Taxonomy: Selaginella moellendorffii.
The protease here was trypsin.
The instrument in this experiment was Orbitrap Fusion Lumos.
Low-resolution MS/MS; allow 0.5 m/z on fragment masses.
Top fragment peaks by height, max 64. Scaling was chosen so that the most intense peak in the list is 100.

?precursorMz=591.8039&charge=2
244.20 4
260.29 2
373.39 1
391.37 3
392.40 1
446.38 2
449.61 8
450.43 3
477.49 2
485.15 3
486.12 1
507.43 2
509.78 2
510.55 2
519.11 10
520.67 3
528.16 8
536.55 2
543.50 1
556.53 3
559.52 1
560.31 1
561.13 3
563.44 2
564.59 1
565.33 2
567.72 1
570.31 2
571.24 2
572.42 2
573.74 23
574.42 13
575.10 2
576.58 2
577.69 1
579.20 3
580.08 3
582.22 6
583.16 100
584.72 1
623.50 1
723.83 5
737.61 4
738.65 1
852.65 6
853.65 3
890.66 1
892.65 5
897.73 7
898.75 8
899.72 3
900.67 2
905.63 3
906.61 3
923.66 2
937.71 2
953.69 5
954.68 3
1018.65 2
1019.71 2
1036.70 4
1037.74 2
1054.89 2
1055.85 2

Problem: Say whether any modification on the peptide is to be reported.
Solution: No, there is none to report.

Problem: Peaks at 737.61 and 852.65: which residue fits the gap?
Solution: The gap equals 115.04 and corresponds to aspartate (D), which has a residue mass of 115.03.

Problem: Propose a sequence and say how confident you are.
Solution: {"AGTTDNSYIIK": "99%"}

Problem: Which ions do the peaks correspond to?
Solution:
737.61 y6
852.65 y7
953.69 y8
1054.89 y9
528.16 y9²⁺
556.53 y10²⁺
923.66 b9
519.11 y9-H2O²⁺
905.63 b9-H2O
906.61 b9-NH3
1018.65 b10-H2O
1019.71 b10-NH3
583.16 parent-H2O²⁺
738.65 y6 isotope
853.65 y7 isotope
954.68 y8 isotope
1055.85 y9 isotope